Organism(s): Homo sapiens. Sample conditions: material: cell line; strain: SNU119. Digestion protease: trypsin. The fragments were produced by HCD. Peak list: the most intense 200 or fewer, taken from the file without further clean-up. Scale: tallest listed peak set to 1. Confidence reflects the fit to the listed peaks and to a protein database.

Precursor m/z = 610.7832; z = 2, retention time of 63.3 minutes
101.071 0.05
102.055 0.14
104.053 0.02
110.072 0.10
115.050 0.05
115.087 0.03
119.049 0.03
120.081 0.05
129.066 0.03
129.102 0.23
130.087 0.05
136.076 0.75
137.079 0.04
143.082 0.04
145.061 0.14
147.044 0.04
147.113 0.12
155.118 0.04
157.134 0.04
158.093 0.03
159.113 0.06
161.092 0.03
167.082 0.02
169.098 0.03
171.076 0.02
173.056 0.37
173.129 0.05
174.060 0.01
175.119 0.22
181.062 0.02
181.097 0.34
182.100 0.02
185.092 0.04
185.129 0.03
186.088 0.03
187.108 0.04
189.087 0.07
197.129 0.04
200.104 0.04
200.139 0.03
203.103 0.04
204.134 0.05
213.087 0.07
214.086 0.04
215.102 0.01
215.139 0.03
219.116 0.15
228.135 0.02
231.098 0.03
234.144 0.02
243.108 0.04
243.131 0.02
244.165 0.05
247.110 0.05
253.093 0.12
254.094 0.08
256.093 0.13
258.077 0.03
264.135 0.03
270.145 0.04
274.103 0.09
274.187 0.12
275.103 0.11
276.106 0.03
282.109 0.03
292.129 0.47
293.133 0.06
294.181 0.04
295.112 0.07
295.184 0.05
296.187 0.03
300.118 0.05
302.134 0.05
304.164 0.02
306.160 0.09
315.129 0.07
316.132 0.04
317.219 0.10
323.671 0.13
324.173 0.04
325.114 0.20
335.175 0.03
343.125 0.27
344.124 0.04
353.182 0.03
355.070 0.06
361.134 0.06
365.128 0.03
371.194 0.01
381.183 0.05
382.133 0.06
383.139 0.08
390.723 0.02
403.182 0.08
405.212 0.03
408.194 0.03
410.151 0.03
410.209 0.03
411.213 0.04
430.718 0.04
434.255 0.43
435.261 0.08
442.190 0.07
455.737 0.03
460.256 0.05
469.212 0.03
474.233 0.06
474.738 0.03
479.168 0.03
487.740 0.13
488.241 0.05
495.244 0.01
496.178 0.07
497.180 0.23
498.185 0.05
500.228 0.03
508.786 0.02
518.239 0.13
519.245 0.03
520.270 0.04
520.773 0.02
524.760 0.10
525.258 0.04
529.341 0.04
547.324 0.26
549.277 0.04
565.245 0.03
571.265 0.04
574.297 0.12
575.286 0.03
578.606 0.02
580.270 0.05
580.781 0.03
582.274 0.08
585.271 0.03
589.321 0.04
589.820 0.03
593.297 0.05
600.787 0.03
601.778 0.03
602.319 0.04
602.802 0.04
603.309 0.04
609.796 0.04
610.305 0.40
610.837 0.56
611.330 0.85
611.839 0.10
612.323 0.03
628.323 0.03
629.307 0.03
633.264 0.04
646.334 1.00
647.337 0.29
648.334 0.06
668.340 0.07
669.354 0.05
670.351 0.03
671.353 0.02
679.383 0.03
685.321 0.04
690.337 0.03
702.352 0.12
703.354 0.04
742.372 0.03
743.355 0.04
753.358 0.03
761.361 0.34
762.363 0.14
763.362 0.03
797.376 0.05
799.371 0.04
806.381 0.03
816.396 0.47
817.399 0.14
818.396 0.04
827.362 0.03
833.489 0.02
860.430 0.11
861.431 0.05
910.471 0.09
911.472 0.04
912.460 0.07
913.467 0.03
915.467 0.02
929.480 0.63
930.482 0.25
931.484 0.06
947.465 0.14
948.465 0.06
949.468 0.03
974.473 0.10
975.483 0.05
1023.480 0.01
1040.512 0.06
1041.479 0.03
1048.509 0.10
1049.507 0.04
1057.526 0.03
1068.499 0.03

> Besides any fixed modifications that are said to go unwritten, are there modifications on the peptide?
Yes, list carbamylation on the N-terminus.

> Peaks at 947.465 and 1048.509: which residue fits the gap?
The observed gap, 101.044, agrees with the residue mass of threonine (T), 101.048.

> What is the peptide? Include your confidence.
[Carbamyl]-ETSVDPDMRK
Match confidence: 0.99
Competing matches: none found

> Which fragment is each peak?
102.055: imm. E, 104.053: imm. M, 129.102: y1-H2O, 130.087: y1-NH3, 145.061: a1, 147.113: y1, 173.056: b1, 174.060: b1 13C, 256.093: b2-H2O, 274.103: b2, 302.134: internal SVD, 323.671: y5++, 324.173: y5++ 13C, 343.125: b3-H2O, 361.134: b3, 381.183: y6++, 403.182: internal TSVD, 430.718: y7++, 434.255: y3, 435.261: y3 13C, 442.190: b4-H2O, 474.233: y8++, 474.738: y8++ 13C, 500.228: internal PDMR, 524.760: y9++, 525.258: y9++ 13C, 549.277: y4, 601.778: precursor-H2O++, 628.323: y5-H2O, 629.307: y5-NH3, 646.334: y5, 647.337: y5 13C, 648.334: y5 13C2, 743.355: y6-H2O, 761.361: y6, 762.363: y6 13C, 763.362: y6 13C2, 860.430: y7, 861.431: y7 13C, 947.465: y8, 948.465: y8 13C, 949.468: y8 13C2, 1048.509: y9, 1049.507: y9 13C